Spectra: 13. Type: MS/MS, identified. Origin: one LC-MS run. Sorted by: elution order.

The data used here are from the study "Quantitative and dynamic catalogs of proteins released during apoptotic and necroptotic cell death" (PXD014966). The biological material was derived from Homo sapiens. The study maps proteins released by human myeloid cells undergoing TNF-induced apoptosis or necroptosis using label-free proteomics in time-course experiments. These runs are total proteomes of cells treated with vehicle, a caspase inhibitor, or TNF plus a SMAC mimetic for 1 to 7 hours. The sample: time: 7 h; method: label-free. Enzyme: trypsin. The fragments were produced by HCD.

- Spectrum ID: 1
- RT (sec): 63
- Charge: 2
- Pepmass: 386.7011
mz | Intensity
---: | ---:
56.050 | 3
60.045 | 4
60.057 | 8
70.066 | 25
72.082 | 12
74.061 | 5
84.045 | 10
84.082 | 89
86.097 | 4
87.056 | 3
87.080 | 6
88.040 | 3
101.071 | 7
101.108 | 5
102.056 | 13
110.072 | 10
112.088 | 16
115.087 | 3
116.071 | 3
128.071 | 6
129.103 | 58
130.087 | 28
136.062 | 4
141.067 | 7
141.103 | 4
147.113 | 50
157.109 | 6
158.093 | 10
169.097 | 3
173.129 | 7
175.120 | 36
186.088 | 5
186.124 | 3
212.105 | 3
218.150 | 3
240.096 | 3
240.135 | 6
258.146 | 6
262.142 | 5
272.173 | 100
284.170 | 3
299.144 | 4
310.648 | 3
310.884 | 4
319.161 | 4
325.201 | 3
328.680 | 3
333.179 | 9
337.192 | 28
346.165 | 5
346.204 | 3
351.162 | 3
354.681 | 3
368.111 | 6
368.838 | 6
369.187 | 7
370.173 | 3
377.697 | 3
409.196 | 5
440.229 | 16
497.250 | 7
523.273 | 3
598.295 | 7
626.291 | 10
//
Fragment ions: y1 +K at 147.113; y3 +GE at 333.179; b3 +RPA at 325.201; b4 +D at 440.229; b5 +G at 497.250; b6 +E at 626.291; y1-H2O at 129.103; y1-NH3 at 130.087; y2-H2O at 258.146; y6-H2O at 598.295; b4-NH3²⁺ at 212.105; prec-H2O²⁺ at 377.697; P immonium at 70.066; E-H2O immonium at 84.045; K-NH3 immonium at 84.082; D immonium at 88.040; K immonium at 101.108; E immonium at 102.056; R-NH3 immonium at 112.088
Peptide call: RPADGEK
How sure: 85%
Next best: something unlisted (15%)
Mods: none; Calculated monoisotopic mass: 771.3875 Da; Share of listed intensity explained: 50%; Protein match: Trafficking protein particle complex subunit 8 (TRAPPC8, Q9Y2L5); Residues whose order the peaks leave open: R1-A3

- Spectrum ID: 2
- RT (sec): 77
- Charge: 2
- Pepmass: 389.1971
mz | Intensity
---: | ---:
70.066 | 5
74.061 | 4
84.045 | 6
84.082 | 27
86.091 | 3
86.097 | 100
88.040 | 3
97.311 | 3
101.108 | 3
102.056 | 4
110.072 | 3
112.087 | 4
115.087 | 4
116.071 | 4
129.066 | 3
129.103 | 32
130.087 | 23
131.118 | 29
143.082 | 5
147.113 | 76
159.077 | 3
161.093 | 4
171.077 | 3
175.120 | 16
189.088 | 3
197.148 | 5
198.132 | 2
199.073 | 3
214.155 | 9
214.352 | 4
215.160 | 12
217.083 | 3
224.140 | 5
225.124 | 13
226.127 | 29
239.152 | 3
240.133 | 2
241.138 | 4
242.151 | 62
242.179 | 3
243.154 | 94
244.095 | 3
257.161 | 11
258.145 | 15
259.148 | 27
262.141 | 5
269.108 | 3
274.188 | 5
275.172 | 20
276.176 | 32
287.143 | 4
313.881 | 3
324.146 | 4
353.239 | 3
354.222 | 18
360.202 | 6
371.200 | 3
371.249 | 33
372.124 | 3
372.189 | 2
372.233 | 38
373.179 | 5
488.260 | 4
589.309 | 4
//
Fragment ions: y1 +R at 175.120; y3 +AN at 360.202; y4 +Q at 488.260; y5 +T at 589.309; b2 +ST at 189.088; b2-H2O at 171.077; a2 at 161.093; a3 at 262.141; T immonium at 74.061; Q-NH3 immonium at 84.045; R-NH3 immonium at 112.087
Peptide call: STTQANR
How sure: 90%
Mods: none; Calculated monoisotopic mass: 776.3777 Da; Share of listed intensity explained: 7%; Protein match: General transcription factor II-I (GTF2I, P78347); Residues whose order the peaks leave open: S1-T2, A5-N6

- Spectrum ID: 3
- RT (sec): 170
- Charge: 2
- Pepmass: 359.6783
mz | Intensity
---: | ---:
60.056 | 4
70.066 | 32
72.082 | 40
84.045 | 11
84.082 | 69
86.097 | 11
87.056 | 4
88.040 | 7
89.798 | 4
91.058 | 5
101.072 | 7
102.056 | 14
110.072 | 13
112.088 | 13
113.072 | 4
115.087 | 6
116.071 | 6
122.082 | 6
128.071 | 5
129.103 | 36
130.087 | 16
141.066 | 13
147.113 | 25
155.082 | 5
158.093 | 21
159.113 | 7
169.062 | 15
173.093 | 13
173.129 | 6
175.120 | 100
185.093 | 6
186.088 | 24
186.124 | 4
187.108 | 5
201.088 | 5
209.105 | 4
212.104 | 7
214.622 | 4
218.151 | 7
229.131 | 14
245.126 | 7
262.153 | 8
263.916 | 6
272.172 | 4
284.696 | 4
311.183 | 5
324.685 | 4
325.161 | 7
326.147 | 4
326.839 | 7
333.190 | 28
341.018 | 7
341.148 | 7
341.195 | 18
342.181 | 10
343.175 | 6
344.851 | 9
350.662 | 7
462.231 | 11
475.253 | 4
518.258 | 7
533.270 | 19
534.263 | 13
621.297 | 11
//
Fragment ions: y1 +R at 175.120; y2 +S at 262.153; y3 +A at 333.190; y4 +E at 462.231; y5 +A at 533.270; b2 +AN at 186.088; y2-NH3 at 245.126; b2-NH3 at 169.062; a2 at 158.093; a3 at 229.131; E-H2O immonium at 84.045; N immonium at 87.056; E immonium at 102.056; R-NH3 immonium at 112.088
Peptide call: ANAEASR
How sure: 99%
Mods: none; Calculated monoisotopic mass: 717.3406 Da; Share of listed intensity explained: 36%; Protein match: Polyglutamine-binding protein 1 (PQBP1, O60828); Residues whose order the peaks leave open: A1-N2

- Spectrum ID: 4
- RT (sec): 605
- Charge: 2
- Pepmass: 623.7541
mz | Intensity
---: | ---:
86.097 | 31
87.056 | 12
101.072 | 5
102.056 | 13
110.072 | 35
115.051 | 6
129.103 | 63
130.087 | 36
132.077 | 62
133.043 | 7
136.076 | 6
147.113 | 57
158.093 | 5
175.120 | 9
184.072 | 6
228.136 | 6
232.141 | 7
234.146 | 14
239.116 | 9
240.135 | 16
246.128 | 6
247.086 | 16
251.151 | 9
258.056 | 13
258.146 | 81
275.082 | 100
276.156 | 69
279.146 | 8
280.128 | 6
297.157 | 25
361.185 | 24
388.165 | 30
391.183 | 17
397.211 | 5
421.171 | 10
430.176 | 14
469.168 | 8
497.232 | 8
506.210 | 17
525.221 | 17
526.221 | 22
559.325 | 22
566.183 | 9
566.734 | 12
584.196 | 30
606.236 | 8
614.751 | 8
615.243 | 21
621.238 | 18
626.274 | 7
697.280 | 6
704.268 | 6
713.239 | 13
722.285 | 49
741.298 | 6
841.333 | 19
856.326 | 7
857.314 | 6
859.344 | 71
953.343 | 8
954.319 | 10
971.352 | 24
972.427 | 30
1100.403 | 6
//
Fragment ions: y1 +K at 147.113; y2 +E at 276.156; y3 +D at 391.183; y4 +D at 506.210; y5 +D at 621.238; y6 +T at 722.285; y7 +H at 859.344; y7²⁺ at 430.176; y8 +I at 972.427; y9²⁺ +C(cam) at 566.734; b2 +NC(cam) at 275.082; b3 +I at 388.165; b4 +H at 525.221; b5 +T at 626.274; b6 +D at 741.298; b7 +D at 856.326; b8 +D at 971.352; b9 +E at 1100.403; y1-H2O at 129.103; y1-NH3 at 130.087; y2-H2O at 258.146; y6-H2O at 704.268; y7-H2O at 841.333; y7-H2O²⁺ at 421.171; b2-NH3 at 258.056; b8-H2O at 953.343; b8-NH3 at 954.319; a1 at 87.056; a2 at 247.086; a4 at 497.232; prec-H2O²⁺ at 614.751; prec-NH3²⁺ at 615.243; internal-HT at 239.116; internal-IH at 251.151; internal-HTDD at 469.168; L/I immonium at 86.097; E immonium at 102.056; H immonium at 110.072; C(cam) immonium at 133.043
Peptide call: NC(cam)IHTDDDEK
How sure: 99%
Mods: carbamidomethylation on C2; Calculated monoisotopic mass: 1245.4932 Da; Share of listed intensity explained: 75%; Protein match: Sulfide:quinone oxidoreductase, mitochondrial (SQOR, Q9Y6N5); Residues whose order the peaks leave open: none

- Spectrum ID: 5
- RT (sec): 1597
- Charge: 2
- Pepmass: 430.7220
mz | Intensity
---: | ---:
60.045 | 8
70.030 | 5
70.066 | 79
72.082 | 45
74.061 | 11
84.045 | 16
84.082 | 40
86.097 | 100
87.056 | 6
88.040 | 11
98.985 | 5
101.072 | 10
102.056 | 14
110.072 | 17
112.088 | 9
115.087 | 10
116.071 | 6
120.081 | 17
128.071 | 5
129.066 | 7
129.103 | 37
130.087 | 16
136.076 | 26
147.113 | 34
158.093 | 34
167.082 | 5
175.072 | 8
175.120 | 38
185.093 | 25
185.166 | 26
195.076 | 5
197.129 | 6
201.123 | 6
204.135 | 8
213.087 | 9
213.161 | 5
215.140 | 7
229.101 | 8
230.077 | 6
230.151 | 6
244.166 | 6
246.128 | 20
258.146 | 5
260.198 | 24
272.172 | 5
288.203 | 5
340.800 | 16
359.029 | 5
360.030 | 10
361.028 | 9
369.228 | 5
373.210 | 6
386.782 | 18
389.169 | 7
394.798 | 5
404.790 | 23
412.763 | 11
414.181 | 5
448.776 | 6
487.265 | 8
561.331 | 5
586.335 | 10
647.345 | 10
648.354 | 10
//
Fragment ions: y1 +K at 147.113; y2 +I at 260.198; y5 +SVD at 561.331; y6 +S at 648.354; y7²⁺ +P at 373.210; b2 +DP at 213.087; y1-H2O at 129.103; y1-NH3 at 130.087; b2-H2O at 195.076; a1 at 88.040; a2 at 185.093; internal-SSVD at 389.169; S immonium at 60.045; P immonium at 70.066; V immonium at 72.082; K-NH3 immonium at 84.082; L/I immonium at 86.097
Peptide call: DPSSVDIK
How sure: 98%
Mods: none; Calculated monoisotopic mass: 859.4287 Da; Share of listed intensity explained: 47%; Protein match: Tyrosine-protein phosphatase non-receptor type 1 (PTPN1, P18031); Residues whose order the peaks leave open: S4-D6

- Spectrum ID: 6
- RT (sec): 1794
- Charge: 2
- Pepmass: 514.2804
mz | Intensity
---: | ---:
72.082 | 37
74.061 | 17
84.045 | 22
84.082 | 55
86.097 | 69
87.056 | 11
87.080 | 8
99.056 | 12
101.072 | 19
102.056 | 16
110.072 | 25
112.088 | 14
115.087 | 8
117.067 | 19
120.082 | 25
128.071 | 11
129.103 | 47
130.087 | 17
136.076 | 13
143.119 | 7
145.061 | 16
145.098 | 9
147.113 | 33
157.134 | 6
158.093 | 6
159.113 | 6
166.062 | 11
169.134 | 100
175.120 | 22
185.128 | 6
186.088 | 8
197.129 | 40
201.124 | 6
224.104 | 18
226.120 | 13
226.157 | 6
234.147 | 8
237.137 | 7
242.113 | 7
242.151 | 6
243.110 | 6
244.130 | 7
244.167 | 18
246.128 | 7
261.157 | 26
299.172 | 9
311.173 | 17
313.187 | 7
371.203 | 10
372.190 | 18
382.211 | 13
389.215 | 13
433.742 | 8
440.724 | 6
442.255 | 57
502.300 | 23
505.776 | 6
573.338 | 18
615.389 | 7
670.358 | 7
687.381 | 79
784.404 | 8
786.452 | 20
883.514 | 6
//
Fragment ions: y1 +K at 147.113; y2 +N at 261.157; y3 +Q at 389.215; y4 +L at 502.300; y5 +A at 573.338; y6 +N at 687.381; y7 +V at 786.452; y8²⁺ +P at 442.255; b2 +GS at 145.061; b3 +P at 242.113; y1-H2O at 129.103; y1-NH3 at 130.087; y2-NH3 at 244.130; y3-H2O at 371.203; y3-NH3 at 372.190; y6-NH3 at 670.358; y8-NH3²⁺ at 433.742; b3-H2O at 224.104; a2 at 117.067; internal-AL-CO at 157.134; internal-NA-CO at 158.093; internal-PV-CO at 169.134; internal-AL at 185.128; internal-NA at 186.088; internal-PV at 197.129; internal-LQ at 242.151; internal-QN at 243.110; internal-NAL at 299.172; internal-PVN at 311.173; internal-ALQ at 313.187; internal-PVNA at 382.211; V immonium at 72.082; Q-NH3 immonium at 84.045; K-NH3 immonium at 84.082; L/I immonium at 86.097; N immonium at 87.056; Q immonium at 101.072
Peptide call: GSPVNALQNK
How sure: 99%
Mods: none; Calculated monoisotopic mass: 1026.5458 Da; Share of listed intensity explained: 74%; Protein match: THO complex subunit 2 (THOC2, Q8NI27); Residues whose order the peaks leave open: G1-S2

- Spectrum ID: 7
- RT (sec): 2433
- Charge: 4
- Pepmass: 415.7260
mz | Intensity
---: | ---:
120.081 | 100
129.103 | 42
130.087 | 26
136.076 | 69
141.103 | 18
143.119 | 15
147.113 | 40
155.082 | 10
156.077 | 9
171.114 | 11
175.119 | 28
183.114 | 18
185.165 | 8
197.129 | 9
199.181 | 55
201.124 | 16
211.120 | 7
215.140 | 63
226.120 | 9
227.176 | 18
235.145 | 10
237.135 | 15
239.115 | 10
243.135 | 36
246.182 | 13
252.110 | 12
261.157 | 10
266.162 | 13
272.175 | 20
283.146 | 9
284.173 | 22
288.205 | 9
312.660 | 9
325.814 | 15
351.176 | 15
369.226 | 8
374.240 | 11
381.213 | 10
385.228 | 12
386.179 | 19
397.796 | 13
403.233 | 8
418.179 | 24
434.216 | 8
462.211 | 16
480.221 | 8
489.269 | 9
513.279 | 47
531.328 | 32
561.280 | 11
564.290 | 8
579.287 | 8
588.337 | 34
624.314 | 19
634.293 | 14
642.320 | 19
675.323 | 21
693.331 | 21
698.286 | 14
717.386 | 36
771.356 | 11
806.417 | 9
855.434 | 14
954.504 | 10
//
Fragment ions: y1 +K at 147.113; y2 +H at 284.173; y5 +GAT at 513.279; y6 +E at 642.320; y8 +NV at 855.434; y9 +V at 954.504; b2 +IL at 227.176; b7²⁺ at 403.233; y1-H2O at 129.103; y1-NH3 at 130.087; y2-H2O at 266.162; y6-H2O at 624.314; y6-H2O²⁺ at 312.660; a2 at 199.181; internal-VNH at 351.176; internal-EVNH at 480.221
Peptide call: ILEVNHVNVEGATHK
How sure: 99%
Mods: none; Calculated monoisotopic mass: 1658.8740 Da; Share of listed intensity explained: 29%; Protein match: Sorting nexin-27 (SNX27, Q96L92); Residues whose order the peaks leave open: E3-H6, N8-V9, G11-T13

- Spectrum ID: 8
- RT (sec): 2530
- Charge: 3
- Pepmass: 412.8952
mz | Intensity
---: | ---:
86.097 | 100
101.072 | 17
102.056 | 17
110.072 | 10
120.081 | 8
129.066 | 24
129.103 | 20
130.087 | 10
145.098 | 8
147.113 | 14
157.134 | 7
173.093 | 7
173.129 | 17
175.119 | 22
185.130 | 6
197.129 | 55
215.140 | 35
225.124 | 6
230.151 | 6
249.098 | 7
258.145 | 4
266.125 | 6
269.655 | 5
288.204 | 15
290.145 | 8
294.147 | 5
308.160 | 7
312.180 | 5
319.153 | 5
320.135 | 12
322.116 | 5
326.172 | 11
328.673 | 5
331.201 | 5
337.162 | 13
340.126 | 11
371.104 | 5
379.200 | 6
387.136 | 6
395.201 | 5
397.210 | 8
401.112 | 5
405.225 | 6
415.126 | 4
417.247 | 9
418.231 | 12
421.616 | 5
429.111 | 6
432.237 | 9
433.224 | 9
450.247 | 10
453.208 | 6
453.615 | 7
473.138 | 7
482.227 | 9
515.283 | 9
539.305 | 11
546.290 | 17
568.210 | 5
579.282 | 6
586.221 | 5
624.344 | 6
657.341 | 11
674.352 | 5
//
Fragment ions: y1 +R at 175.119; y2 +L at 288.204; y3 +E at 417.247; y4 +E at 546.290; y5 +Q at 674.352; b2 +QH at 266.125; b3 +A at 337.162; b4 +L at 450.247; y5-H2O²⁺ at 328.673; b2-NH3 at 249.098; b3-H2O at 319.153; b3-NH3 at 320.135; b4-H2O at 432.237; b4-NH3 at 433.224; a1 at 101.072; L/I immonium at 86.097; E immonium at 102.056; H immonium at 110.072
Peptide call: QHALLQEELR
How sure: 99%
Mods: none; Calculated monoisotopic mass: 1235.6622 Da; Share of listed intensity explained: 40%; Protein match: Rho guanine nucleotide exchange factor 2 (ARHGEF2, Q92974); Residues whose order the peaks leave open: Q1-H2

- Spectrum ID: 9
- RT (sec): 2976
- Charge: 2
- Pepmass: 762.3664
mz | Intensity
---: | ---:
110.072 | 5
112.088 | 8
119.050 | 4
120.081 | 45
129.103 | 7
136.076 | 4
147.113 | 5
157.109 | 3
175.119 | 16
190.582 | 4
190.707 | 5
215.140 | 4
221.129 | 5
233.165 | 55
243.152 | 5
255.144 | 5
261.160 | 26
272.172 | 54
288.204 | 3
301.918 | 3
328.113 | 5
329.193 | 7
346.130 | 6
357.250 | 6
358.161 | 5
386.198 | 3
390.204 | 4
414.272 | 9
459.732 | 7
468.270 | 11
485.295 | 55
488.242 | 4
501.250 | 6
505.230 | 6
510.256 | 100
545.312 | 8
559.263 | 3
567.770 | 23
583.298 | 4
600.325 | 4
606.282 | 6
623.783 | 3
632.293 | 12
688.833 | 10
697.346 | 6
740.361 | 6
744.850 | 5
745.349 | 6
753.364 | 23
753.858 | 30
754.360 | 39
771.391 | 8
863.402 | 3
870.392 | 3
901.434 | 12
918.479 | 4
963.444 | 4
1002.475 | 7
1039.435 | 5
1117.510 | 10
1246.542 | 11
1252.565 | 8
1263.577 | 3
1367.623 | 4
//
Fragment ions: y1 +R at 175.119; y2 +P at 272.172; y4 +GR at 485.295; y5 +D at 600.325; y7 +GN at 771.391; y7²⁺ at 386.198; y8²⁺ +F at 459.732; y9²⁺ +T at 510.256; y10²⁺ +D at 567.770; y11 +E at 1263.577; y11²⁺ at 632.293; y12²⁺ +L at 688.833; b2 +FL at 261.160; b3 +E at 390.204; b4 +D at 505.230; b5 +T at 606.282; b9 at 1039.435; b11 +GR at 1252.565; y1-H2O at 157.109; y2-NH3 at 255.144; y4-NH3 at 468.270; y5-NH3 at 583.298; y6-NH3 at 697.346; y7-NH3 at 754.360; y8-NH3 at 901.434; y9-NH3 at 1002.475; y9-H2O²⁺ at 501.250; y10-NH3 at 1117.510; y11-NH3 at 1246.542; y11-NH3²⁺ at 623.783; b2-H2O at 243.152; a2 at 233.165; prec-H2O²⁺ at 753.364; prec-NH3²⁺ at 753.858; internal-LED at 358.161; R-NH3 immonium at 112.088; F immonium at 120.081
Peptide call: FLEDTFGNDGRPR
How sure: 99%
Mods: none; Calculated monoisotopic mass: 1522.7165 Da; Share of listed intensity explained: 83%; Protein match: Lysosomal alpha-mannosidase (MAN2B1, O00754); Residues whose order the peaks leave open: G7-N8, G10-R11

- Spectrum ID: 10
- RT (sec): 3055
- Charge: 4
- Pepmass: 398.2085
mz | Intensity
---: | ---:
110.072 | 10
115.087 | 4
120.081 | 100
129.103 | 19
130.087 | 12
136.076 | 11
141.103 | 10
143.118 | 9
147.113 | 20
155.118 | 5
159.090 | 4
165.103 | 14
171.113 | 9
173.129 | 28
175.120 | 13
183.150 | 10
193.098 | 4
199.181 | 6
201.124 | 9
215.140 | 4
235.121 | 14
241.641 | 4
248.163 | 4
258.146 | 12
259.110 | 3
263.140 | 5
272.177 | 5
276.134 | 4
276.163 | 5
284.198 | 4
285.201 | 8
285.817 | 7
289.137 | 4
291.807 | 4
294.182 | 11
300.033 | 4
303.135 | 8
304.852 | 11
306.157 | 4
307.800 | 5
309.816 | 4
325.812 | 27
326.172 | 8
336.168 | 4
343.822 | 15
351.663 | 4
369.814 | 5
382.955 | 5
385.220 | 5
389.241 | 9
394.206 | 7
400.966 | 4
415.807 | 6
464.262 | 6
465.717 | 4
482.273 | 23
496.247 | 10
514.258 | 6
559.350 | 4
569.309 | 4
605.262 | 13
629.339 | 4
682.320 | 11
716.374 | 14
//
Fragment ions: y1 +K at 147.113; y3 +IE at 389.241; y5 +GL at 559.350; b5 at 605.262; b5²⁺ at 303.135; b6²⁺ +P at 351.663; b8²⁺ +ID at 465.717; y1-H2O at 129.103; y1-NH3 at 130.087; y2-H2O at 258.146; H immonium at 110.072
Peptide call: HGHLC(cam)PIDTGLIEK
How sure: 90%
Mods: carbamidomethylation on C5; Calculated monoisotopic mass: 1588.8032 Da; Share of listed intensity explained: 18%; Protein match: DNA (cytosine-5)-methyltransferase 1 (DNMT1, P26358); Residues whose order the peaks leave open: H1-C5, I7-D8, G10-L11, I12-E13

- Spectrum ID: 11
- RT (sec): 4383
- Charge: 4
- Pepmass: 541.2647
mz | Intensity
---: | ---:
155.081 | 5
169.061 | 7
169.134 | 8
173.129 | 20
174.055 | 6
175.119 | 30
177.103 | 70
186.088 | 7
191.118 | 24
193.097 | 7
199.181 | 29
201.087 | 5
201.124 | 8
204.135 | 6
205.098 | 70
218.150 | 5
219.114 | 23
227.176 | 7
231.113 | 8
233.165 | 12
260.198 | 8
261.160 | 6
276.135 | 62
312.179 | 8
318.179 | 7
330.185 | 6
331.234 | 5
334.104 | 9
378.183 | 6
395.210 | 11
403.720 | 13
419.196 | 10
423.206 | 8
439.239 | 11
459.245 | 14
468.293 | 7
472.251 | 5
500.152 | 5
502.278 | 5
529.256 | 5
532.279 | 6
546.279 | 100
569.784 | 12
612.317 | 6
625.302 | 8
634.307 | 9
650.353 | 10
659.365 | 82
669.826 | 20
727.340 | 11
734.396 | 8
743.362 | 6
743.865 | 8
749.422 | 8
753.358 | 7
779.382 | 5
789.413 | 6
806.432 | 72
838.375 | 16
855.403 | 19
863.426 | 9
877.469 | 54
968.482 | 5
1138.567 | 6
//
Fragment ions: y2 +LK at 260.198; y3 +A at 331.234; y4 +H at 468.293; y6 +HE at 734.396; y9 +FQE at 1138.567; y9²⁺ at 569.784; y10²⁺ +E at 634.307; y10³⁺ at 423.206; y11²⁺ +A at 669.826; y12²⁺ +F at 743.362; b2 +GQ at 186.088; y10-H2O²⁺ at 625.302; b2-NH3 at 169.061; y12²⁺+i at 743.865
Peptide call: GQSLGYAFAEFQEHEHALK
How sure: 90%
Mods: none; Calculated monoisotopic mass: 2161.0229 Da; Share of listed intensity explained: 11%; Protein match: RNA-binding protein 28 (RBM28, Q9NW13); Residues whose order the peaks leave open: G1-Q2, S3-A7, F11-E13, H14-E15, L18-K19
Probably mixed in: GFAFISFHR (2+), giving y1 at 175.119; b2 at 205.098; b3 at 276.135; y2 at 312.179; y3 at 459.245; y4 at 546.279; y5 at 659.365; y6 at 806.432; y7 at 877.469

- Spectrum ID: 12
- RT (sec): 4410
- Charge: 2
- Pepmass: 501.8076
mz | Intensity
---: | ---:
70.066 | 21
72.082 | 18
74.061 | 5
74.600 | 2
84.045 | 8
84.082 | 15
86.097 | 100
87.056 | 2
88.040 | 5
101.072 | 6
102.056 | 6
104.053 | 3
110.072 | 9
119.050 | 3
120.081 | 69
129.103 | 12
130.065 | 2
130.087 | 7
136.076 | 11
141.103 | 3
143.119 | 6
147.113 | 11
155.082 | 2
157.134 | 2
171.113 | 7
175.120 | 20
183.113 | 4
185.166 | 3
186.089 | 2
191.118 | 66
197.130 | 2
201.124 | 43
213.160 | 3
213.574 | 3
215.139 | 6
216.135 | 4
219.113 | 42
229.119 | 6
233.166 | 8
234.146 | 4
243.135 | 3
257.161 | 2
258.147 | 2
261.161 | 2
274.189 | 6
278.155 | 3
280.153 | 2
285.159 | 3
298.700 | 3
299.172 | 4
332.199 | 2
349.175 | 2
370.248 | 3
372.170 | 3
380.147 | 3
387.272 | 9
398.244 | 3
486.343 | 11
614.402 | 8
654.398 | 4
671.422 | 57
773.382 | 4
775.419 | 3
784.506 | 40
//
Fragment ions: y1 +R at 175.120; y2 +V at 274.189; y3 +L at 387.272; y4 +V at 486.343; y5 +Q at 614.402; y6 +G at 671.422; y7 +L at 784.506; b2 +AF at 219.113; b3 +L at 332.199; y2-NH3 at 257.161; y3-NH3 at 370.248; y6-NH3 at 654.398; a2 at 191.118; internal-LG-CO at 143.119; internal-LG at 171.113; internal-VL-CO at 185.166; internal-GQ at 186.089; internal-VL at 213.160; internal-FL-CO at 233.166; internal-FL at 261.161; internal-GQV at 285.159; internal-LGQ at 299.172; internal-LGQV at 398.244; V immonium at 72.082; Q-NH3 immonium at 84.045; L/I immonium at 86.097; Q immonium at 101.072; F immonium at 120.081
Peptide call: AFLGQVLVR
How sure: 99%
Mods: none; Calculated monoisotopic mass: 1001.6022 Da; Share of listed intensity explained: 70%; Protein match: DNA-3-methyladenine glycosylase (MPG, P29372); Residues whose order the peaks leave open: A1-F2

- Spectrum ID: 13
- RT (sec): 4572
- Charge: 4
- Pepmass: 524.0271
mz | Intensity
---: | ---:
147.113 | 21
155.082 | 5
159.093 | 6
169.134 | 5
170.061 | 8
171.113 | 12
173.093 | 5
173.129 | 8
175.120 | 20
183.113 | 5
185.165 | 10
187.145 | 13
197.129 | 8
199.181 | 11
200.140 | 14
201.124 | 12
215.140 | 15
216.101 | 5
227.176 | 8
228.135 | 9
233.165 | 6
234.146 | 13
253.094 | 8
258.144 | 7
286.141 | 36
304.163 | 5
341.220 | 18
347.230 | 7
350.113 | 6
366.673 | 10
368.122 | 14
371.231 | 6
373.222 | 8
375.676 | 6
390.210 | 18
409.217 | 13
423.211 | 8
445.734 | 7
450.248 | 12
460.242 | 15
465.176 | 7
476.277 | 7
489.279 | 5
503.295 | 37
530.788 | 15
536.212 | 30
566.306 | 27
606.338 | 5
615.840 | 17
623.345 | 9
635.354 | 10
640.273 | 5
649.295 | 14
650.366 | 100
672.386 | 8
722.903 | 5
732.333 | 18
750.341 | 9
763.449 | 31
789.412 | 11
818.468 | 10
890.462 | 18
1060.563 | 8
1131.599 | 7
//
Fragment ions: y1 +K at 147.113; y4 +PTD at 460.242; y7 +SNK at 789.412; y8 +T at 890.462; y8²⁺ at 445.734; y10 +GL at 1060.563; y10²⁺ at 530.788; y11 +A at 1131.599; y11²⁺ at 566.306; y12²⁺ +V at 615.840; y13²⁺ +L at 672.386; y14²⁺ +T at 722.903; b2 +HD at 253.094; b3 +D at 368.122; b4 +P at 465.176; b5 +A at 536.212; b6 +L at 649.295; b7 +T at 750.341; b7²⁺ at 375.676; y3-H2O²⁺ at 173.093; b3-H2O at 350.113; b7-H2O at 732.333; b7-H2O²⁺ at 366.673; b8-H2O²⁺ at 423.211; internal-VAG at 228.135; internal-LVAG at 341.220
Peptide call: HDDPALTLVAGLTSNKPTDK
How sure: 99%
Mods: none; Calculated monoisotopic mass: 2092.0800 Da; Share of listed intensity explained: 38%; Protein match: Pyridoxal-dependent decarboxylase domain-containing protein 1 (PDXDC1, Q6P996); Residues whose order the peaks leave open: H1-D2, G11-L12, S14-K16, P17-D19